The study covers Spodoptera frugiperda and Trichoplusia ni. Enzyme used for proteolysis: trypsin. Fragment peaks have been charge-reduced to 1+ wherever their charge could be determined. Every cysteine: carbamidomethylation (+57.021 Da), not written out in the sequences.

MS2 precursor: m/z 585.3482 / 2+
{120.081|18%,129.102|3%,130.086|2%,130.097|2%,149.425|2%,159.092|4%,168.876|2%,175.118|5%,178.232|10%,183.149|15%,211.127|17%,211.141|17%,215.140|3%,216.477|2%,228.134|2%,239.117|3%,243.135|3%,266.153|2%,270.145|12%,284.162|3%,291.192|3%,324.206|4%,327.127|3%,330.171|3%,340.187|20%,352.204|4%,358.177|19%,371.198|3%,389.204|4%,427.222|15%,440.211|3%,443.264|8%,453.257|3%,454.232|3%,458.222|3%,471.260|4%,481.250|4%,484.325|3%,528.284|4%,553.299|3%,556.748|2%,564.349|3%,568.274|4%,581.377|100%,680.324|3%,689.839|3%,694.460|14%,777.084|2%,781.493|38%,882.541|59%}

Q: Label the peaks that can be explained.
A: 175.118 = y1+; 484.325 = y4+; 581.377 = y5+; 291.192 = y5++; 694.460 = y6+; 781.493 = y7+; 882.541 = y8+; 389.204 = b4+; 564.349 = y5-NH3+; 270.145 = b3-H2O+; 458.222 = b5-H2O+; 215.140 = int(IT)

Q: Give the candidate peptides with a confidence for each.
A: {"SSITSLPPLVR": "near certain"}